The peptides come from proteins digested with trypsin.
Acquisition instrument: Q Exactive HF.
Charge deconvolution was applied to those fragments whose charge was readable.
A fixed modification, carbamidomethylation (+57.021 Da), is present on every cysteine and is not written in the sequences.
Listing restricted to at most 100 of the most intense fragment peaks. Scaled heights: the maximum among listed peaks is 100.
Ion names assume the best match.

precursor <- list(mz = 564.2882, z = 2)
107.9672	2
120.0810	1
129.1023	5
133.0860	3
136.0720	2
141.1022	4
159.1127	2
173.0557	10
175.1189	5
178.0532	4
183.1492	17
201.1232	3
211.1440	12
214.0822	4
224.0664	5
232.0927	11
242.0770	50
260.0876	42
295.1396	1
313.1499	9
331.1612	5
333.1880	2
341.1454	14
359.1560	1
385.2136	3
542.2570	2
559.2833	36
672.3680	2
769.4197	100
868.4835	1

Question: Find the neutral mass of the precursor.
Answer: Take the m/z, subtract 1.00728, multiply what remains by 2, and you get 1126.562 Da.

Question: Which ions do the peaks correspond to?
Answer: y1 +R 175.1189, y3 +SA 333.1880, y5 +PE 559.2833, y6 +L 672.3680, y7 +P 769.4197, y7++ 385.2136, y8 +V 868.4835, b2 +DG 173.0557, b3 +S 260.0876, b4 +V 359.1560, y5-NH3 542.2570, b3-H2O 242.0770, b4-H2O 341.1454, a3 232.0927, a4 331.1612, internal PL-CO 183.1492, internal PL 211.1440

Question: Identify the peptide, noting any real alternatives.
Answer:
  DGSVPLPESAR (prob. 99%)

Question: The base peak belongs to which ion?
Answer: Identity of m/z 769.4197: y7 - the last 7 residues (PLPESAR), charge 1+.

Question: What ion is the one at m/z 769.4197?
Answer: The peak at m/z 769.4197 belongs to y7, i.e. the last 7 residues (PLPESAR), charge 1+.